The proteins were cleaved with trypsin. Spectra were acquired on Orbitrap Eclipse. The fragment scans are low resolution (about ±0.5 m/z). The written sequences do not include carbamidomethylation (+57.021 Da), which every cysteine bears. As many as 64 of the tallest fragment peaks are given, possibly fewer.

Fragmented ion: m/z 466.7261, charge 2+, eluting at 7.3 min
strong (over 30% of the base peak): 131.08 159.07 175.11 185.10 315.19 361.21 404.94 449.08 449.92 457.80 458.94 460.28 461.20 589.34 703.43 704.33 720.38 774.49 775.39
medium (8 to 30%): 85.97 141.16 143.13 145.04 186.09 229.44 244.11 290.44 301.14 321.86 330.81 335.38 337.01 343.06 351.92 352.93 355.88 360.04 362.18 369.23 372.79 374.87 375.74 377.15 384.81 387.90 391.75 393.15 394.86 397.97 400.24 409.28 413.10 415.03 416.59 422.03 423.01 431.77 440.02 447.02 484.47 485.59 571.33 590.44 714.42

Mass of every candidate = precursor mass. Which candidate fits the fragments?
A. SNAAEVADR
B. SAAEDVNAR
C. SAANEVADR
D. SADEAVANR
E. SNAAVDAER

C. A count of matched b and y ions gives 7 for A, 9 for B, 11 for C, 7 for D and 5 for E.

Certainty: high
Annotated peaks: 131.08 -> a(2); 141.16 -> b(2)-18; 159.07 -> b(2); 175.11 -> y(1); 361.21 -> y(3); 362.18 -> y(3) 13C; 387.90 -> y(7)^2+; 457.80 -> prec-18^2+; 460.28 -> y(4); 461.20 -> y(4) 13C; 571.33 -> y(5)-18; 589.34 -> y(5); 703.43 -> y(6); 704.33 -> y(6) 13C; 774.49 -> y(7); 775.39 -> y(7) 13C